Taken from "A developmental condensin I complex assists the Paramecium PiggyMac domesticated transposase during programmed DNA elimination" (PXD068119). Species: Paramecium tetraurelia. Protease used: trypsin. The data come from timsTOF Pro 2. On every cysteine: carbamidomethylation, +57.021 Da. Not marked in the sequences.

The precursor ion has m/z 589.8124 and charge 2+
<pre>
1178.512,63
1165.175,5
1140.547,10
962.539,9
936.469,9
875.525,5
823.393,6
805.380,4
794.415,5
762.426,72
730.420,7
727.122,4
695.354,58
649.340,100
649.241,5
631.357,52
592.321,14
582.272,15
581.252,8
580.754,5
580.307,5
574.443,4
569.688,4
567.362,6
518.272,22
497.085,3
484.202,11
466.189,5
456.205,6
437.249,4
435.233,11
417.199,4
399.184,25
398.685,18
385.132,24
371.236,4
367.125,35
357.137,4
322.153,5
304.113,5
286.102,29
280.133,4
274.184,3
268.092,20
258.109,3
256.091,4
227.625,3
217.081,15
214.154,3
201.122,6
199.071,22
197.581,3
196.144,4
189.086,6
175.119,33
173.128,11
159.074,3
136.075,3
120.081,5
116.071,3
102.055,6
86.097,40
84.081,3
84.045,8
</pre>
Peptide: DTSLIGGNFVR
Reliability: 99%
Next best: none found
Chemical formula: C51H83N15O17 | Explained intensity: 47% | Cleavages seen: 7 of 10
Fragment ions:
| m/z | ion |
|---|---|
| 86.097 | imm L/I |
| 120.081 | imm F |
| 173.128 | int SL-CO |
| 175.119 | y1 |
| 189.086 | a2 |
| 199.071 | b2-H2O |
| 201.122 | int SL |
| 217.081 | b2 |
| 274.184 | y2 |
| 286.102 | b3-H2O |
| 304.113 | b3 |
| 399.184 | b4-H2O |
| 417.199 | b4 |
| 518.272 | y4-NH3 |
| 592.321 | y5 |
| 649.340 | y6 |
| 762.426 | y7 |
| 962.539 | y9 |